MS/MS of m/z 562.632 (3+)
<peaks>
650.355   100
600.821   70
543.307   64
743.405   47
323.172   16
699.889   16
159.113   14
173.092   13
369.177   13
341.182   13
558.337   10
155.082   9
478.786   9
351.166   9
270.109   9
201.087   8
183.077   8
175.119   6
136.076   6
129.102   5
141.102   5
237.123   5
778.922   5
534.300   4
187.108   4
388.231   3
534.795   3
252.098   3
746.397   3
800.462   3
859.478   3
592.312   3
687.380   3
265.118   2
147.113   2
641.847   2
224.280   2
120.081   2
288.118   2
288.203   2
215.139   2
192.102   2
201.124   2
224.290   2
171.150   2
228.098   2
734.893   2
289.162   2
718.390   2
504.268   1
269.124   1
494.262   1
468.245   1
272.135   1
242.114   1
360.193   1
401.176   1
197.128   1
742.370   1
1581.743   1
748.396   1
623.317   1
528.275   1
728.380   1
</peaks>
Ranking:
1) EASVVDERLEGIVNR: very strong
Modified residues: none
Backbone bonds with an ion: 13 of 14
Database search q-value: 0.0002
Protein: 26S proteasome non-ATPase regulatory subunit 1 (Rpn2, Q9V3P6)
Location: 122-136
Taxon: Drosophila melanogaster
Precursor neutral mass: 1684.874 Da
Matched peaks: 175.119 (y1), 289.162 (y2), 388.231 (y3), 558.337 (y5), 687.380 (y6), 800.462 (y7), 478.786 (y8(2+)), 543.307 (y9(2+)), 600.821 (y10(2+)), 650.355 (y11(2+)), 699.889 (y12(2+)), 743.405 (y13(2+)), 778.922 (y14(2+)), 201.087 (b2), 288.118 (b3), 272.135 (y2-NH3), 534.300 (y9-H2O(2+)), 534.795 (y9-NH3(2+)), 592.312 (y10-NH3(2+)), 641.847 (y11-NH3(2+)), 734.893 (y13-NH3(2+)), 183.077 (b2-H2O), 270.109 (b3-H2O), 369.177 (b4-H2O), 468.245 (b5-H2O), 173.092 (a2), 159.113 (internal SV-CO), 187.108 (internal SV), 401.176 (internal DER), 528.275 (internal ERLE)

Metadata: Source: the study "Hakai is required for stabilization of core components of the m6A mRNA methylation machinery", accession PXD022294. The specimen is from Drosophila melanogaster. Sample conditions: strain: S2R+; material: cells; genotype: control knockdown (lacZ dsRNA). Proteolysis was carried out with trypsin. Which instrument and fragmentation? Q Exactive Plus and HCD.